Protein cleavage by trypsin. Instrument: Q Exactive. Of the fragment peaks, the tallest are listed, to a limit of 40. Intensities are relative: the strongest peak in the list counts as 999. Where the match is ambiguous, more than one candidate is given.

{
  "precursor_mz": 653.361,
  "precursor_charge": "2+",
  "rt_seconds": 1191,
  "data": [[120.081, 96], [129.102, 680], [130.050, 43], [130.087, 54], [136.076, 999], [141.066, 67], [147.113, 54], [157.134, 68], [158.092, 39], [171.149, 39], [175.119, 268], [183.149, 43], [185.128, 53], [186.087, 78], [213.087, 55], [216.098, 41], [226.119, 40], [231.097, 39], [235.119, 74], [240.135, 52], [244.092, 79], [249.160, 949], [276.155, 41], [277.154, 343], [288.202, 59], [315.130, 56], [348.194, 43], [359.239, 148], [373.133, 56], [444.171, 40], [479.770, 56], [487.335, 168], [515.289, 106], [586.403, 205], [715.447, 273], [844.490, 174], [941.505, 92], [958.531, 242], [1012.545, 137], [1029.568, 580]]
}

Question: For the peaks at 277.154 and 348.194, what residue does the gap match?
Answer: Peak-to-peak difference 71.040; matches alanine (A), residue mass 71.037.

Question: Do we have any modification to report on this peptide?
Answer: No modification to report.

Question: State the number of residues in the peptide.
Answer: Length: 11 residues.

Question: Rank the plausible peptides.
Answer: YLANEEVKAIR
Match probability: 99%

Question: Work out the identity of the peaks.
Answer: Imm-Y = 136.076, LA-CO internal = 157.134, y1-NH3 = 158.092, y1 = 175.119, LA internal = 185.128, AN internal = 186.087, NE-CO internal = 216.098, NE internal = 244.092, a2 = 249.160, b2 = 277.154, y2 = 288.202, ANE internal = 315.130, b3 = 348.194, y3 = 359.239, NEE internal = 373.133, ANEE internal = 444.171, y8++ = 479.770, y4 = 487.335, y9++ = 515.289, y5 = 586.403, y6 = 715.447, y7 = 844.490, y8-NH3 = 941.505, y8 = 958.531, y9-NH3 = 1012.545, y9 = 1029.568

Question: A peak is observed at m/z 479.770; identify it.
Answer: m/z 479.770 represents y8++, namely the last 8 residues (NEEVKAIR), charge 2+.